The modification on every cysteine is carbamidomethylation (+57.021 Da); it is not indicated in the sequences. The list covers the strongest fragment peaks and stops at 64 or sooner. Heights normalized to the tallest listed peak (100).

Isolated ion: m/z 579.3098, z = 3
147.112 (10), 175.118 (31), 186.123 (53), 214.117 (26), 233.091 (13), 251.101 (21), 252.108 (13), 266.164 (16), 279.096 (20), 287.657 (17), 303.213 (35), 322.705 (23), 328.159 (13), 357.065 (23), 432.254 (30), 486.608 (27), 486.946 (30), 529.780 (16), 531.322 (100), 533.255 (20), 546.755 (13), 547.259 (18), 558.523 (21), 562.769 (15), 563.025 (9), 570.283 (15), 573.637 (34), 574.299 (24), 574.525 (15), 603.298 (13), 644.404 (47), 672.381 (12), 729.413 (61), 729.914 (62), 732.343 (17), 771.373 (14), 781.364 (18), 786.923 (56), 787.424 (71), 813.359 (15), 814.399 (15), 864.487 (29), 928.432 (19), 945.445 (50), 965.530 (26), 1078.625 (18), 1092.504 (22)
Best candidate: YDGGHKLTGYIVEKR (0.99)
Mods: none | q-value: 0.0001 | Organism: Mus musculus | Neutral mass: 1734.908 Da | Order taken from the database: G3-K6, G9-Y10
Peak identities:
175.12	y1
251.10	a2
252.11	int. GGH
266.16	y4^2
279.10	b2
303.21	y2
322.71	y5^2
432.25	y3
486.61	y13^3
486.95	y13^3 iso1
531.32	y4
546.76	b10^2
603.30	b11^2
644.40	y5
729.41	y13^2
729.91	y13^2 iso1
771.37	b7
786.92	y14^2
787.42	y14^2 iso1
864.49	y7
965.53	y8
1078.63	y9
1092.50	b10

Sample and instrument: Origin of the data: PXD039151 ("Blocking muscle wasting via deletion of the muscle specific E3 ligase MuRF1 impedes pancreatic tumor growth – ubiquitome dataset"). Source organism: Mus musculus. Conditions of this sample: material: tibialis anterior muscle (pooled); extract: diGly (K-ε-GG) ubiquitin remnant peptide enrichment. Protease for the digest: trypsin. Fragmentation by HCD; spectra measured on Orbitrap Fusion Lumos.